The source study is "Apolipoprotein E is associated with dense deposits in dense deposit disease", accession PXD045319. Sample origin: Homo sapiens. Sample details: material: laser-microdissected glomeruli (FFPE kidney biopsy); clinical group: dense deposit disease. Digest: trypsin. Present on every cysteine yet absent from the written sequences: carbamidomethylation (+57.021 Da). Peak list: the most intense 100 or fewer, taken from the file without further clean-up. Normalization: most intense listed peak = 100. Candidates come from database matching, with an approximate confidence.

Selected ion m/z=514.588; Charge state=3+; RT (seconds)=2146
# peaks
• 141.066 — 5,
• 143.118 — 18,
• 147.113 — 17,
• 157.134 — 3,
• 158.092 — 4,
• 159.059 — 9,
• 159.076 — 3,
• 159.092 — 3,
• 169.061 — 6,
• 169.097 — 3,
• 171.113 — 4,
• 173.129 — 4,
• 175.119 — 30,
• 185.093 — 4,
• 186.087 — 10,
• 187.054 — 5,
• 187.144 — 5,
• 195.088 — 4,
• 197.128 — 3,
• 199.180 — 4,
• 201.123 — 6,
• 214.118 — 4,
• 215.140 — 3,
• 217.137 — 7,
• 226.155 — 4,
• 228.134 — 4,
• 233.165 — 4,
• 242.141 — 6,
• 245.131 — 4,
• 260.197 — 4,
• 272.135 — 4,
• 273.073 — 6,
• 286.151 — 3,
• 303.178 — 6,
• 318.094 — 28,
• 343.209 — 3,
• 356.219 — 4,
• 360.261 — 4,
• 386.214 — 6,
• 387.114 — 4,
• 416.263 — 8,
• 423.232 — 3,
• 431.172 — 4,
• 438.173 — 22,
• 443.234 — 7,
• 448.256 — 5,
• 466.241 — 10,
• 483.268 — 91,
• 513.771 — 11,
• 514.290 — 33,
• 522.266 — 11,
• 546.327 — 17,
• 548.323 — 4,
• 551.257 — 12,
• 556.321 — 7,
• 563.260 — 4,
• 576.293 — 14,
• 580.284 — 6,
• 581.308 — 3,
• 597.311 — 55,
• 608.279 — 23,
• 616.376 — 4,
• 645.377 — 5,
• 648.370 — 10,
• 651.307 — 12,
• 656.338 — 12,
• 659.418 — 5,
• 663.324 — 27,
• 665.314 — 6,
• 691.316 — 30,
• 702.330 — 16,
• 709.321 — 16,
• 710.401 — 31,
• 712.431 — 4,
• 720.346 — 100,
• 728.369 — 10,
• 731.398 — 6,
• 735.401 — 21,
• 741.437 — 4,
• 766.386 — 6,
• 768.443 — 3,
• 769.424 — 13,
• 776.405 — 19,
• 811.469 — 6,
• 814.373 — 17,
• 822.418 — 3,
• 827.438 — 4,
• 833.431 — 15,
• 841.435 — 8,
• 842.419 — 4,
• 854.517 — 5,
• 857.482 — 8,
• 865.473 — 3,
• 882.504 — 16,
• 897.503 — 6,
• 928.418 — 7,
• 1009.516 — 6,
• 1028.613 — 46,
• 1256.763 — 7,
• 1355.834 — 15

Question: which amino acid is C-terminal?
It is arginine (R).

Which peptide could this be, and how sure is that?
- HGQDLGTLGSCLQR, almost certain

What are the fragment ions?
y1 +R 175.119
y2 +Q 303.178
y3 +L 416.263
y4 +C 576.293
y5 +S 663.324
y6 +G 720.346
y7 +L 833.431
b2 +HG 195.088
b4 +QD 438.173
b5 +L 551.257
b6 +G 608.279
b7 +T 709.321
b8 +L 822.418
y1-NH3 158.092
y2-NH3 286.151
y6-H2O 702.330
b7-H2O 691.316
a6 580.284

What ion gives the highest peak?
The ion observed at m/z 720.346 is y6. It represents the last 6 residues (GSCLQR), charge 1+.